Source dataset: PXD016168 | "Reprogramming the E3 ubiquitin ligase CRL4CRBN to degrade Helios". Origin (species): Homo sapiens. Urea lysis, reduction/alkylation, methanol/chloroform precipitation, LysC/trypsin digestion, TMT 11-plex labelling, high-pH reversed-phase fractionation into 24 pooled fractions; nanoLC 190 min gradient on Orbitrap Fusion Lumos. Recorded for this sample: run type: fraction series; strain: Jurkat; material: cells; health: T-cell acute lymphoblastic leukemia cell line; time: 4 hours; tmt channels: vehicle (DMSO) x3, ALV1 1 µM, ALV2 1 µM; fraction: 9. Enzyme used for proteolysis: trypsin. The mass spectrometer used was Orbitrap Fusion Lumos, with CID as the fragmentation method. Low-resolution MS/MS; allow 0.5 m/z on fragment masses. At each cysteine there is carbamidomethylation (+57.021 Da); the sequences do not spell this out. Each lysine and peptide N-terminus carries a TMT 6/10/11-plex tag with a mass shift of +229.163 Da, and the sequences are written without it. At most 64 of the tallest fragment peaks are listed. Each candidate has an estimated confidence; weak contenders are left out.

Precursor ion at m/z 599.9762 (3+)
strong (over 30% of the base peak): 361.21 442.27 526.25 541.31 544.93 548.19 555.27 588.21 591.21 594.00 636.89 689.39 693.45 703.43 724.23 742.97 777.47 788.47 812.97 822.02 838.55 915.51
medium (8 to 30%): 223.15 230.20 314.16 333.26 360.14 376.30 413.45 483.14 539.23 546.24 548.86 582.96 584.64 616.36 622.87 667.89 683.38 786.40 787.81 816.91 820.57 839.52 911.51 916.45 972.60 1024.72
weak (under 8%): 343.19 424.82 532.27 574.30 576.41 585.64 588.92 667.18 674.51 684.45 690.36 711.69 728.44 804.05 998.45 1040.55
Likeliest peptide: LSWSPDGHYLVSAH - 0.99
Modifications: only the fixed ones; Molecular formula: C80[13C]4H121N20[15N]O23; Bond coverage: 12 of 13; Protein match: Protein HIRA (HIRA, P54198); Residues: 228-241; Protein's organism: Homo sapiens; Observed mass: 1796.907 Da; Cleavage: one end was not made by the enzyme; Stretches of unproven order: S2-W3
Peak labels:
- b13-H2O^2, 812.97
- b11^2, 742.97
- b8^2, 555.27
- b9^2, 636.89
- b10^2, 693.45
- b12-H2O^2, 777.47
- b6, 915.51
- y6, 689.39
- b4, 703.43
- prec-H2O^3, 594.00
- y5, 526.25
- y8^2, 442.27
- b13^2, 822.02
- y10^2, 548.19
- b7, 972.60
- b12^2, 786.40
- b8-H2O^2, 546.24
- y11-H2O^2, 582.96
- y3, 314.16
- b6 isotope, 916.45
- b3, 616.36
- y13^2, 728.44
- b1, 343.19
- y6 isotope, 690.36
- y9, 998.45